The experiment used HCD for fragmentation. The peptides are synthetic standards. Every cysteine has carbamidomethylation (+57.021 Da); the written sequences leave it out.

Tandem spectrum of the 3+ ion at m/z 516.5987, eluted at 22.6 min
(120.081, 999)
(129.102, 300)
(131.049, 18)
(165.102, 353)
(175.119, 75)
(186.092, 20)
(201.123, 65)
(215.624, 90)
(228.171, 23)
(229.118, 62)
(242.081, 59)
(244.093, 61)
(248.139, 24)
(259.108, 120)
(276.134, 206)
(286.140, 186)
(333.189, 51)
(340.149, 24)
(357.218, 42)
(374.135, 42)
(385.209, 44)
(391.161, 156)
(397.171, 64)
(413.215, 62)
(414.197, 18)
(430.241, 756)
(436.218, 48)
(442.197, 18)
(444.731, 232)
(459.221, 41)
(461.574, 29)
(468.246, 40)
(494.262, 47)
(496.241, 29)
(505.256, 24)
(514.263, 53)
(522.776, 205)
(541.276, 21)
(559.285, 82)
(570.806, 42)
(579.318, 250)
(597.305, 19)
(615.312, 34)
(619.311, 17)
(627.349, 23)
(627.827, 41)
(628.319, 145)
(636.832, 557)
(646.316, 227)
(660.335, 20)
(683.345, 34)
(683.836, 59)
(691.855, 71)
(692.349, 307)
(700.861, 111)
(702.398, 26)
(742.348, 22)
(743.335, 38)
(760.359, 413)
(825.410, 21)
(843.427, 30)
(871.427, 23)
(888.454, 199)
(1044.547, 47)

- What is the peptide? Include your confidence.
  {"FQDLGVKNSEPSAR": "99%"}

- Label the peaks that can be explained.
  y1 at 175.119; y3 at 333.189; y4 at 430.241; y4 2+ at 215.624; y5 at 559.285; y6 at 646.316; y7 at 760.359; y8 at 888.454; y8 2+ at 444.731; y9 2+ at 494.262; y10 at 1044.547; y10 2+ at 522.776; y11 2+ at 579.318; y12 2+ at 636.832; y13 2+ at 700.861; b2 at 276.134; b3 at 391.161; b6 at 660.335; y4-NH3 at 413.215; y5-H2O at 541.276; y7-H2O at 742.348; y7-NH3 at 743.335; y8-NH3 at 871.427; y8-NH3 2+ at 436.218; y10-NH3 2+ at 514.263; y11-NH3 2+ at 570.806; y12-H2O 2+ at 627.827; y12-NH3 2+ at 628.319; y13-H2O 2+ at 691.855; y13-NH3 2+ at 692.349; b2-NH3 at 259.108; b3-NH3 at 374.135; a2 at 248.139; int DL-CO at 201.123; int VK at 228.171; int DL at 229.118; int QD at 244.093; int DLG at 286.140; int DLGV at 385.209; int QDLG at 414.197; int KNSE at 459.221; imm F at 120.081

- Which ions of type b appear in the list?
  b2, b3 and b6.